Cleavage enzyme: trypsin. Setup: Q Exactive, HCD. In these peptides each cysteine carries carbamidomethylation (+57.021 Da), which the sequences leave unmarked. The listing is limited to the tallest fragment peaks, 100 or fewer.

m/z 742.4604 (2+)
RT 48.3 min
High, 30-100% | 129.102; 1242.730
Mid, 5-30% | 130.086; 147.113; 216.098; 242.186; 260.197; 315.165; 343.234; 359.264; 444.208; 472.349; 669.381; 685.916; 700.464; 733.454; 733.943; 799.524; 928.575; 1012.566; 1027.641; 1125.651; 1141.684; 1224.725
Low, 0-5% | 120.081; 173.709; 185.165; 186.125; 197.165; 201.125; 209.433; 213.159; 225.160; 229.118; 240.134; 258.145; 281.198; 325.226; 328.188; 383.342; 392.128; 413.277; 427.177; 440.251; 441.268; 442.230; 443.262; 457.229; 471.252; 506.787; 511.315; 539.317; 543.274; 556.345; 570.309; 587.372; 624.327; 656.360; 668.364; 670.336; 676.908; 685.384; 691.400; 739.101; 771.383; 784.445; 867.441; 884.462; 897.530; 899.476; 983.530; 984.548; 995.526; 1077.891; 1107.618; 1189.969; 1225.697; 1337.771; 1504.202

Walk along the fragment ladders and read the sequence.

The precursor, m/z 742.4604 with charge state 2+, has neutral mass 1482.906 Da.

Reading from the C-terminal end, the y series starts at water plus a proton (19.018):
y1 147.113: +128.095 = K
y2 260.197: +113.084 = L/I
y3 359.264: +99.067 = V
y4 472.349: +113.085 = L/I
y5 587.372: +115.023 = D
y6 700.464: +113.092 = L/I
y7 799.524: +99.060 = V
y8 928.575: +129.051 = E
y9 1027.641: +99.066 = V
y10 1141.684: +114.043 = N
y11 1242.730: +101.046 = T
The last y ion falls 241.18 short of MH+, which corresponds to a gap that could be K + L/I

Reading from the N-terminal end, the b series starts at a proton (1.007):
b2 242.186: +241.179 = a gap that could be K + L/I
b3 343.234: +101.048 = T
b5 556.345: +213.111 = a gap that could be G + R, or N + V
b6 685.384: +129.039 = E
b7 784.445: +99.061 = V
b8 897.530: +113.085 = L/I
b9 1012.566: +115.036 = D
b10 1125.651: +113.085 = L/I
b11 1224.725: +99.074 = V
Beyond the last b ion, up to the whole peptide (MH+, less water): 241.18 = a gap that could be K + L/I

Reading, N- to C-terminus: (241.179 Da)TNVEVLDLVLK (unresolved stretches are given as masses). L = Leu or Ile.

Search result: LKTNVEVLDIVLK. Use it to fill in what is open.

- LK: calculated 241.179, observed 241.179
Peptide mass: 1482.902 Da (calculated).

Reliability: 99%
Peaks accounted for: 129.102 -> y1-H2O; 130.086 -> y1-NH3; 147.113 -> y1; 185.165 -> internal-VL-CO; 201.125 -> internal-VE-CO; 213.159 -> internal-VL; 216.098 -> internal-TN; 225.160 -> b2-NH3; 229.118 -> internal-VE; 242.186 -> b2; 260.197 -> y2; 315.165 -> internal-TNV; 325.226 -> b3-H2O; 328.188 -> internal-VEV; 343.234 -> b3; 359.264 -> y3; 440.251 -> b4-NH3; 441.268 -> internal-VEVL; 442.230 -> internal-NVEV; 443.262 -> internal-KTNV; 444.208 -> internal-TNVE; 457.229 -> internal-EVLD; 472.349 -> y4; 506.787 -> b9²⁺; 539.317 -> b5-NH3; 556.345 -> b5; 587.372 -> y5; 668.364 -> b6-NH3; 676.908 -> y12-H2O²⁺; 685.384 -> b6; 685.916 -> y12²⁺; 700.464 -> y6; 733.454 -> precursor-H2O²⁺; 733.943 -> precursor-NH3²⁺; 784.445 -> b7; 799.524 -> y7; 897.530 -> b8; 928.575 -> y8; 995.526 -> b9-NH3; 1012.566 -> b9; 1027.641 -> y9; 1125.651 -> b10; 1141.684 -> y10; 1224.725 -> b11; 1225.697 -> y11-NH3; 1242.730 -> y11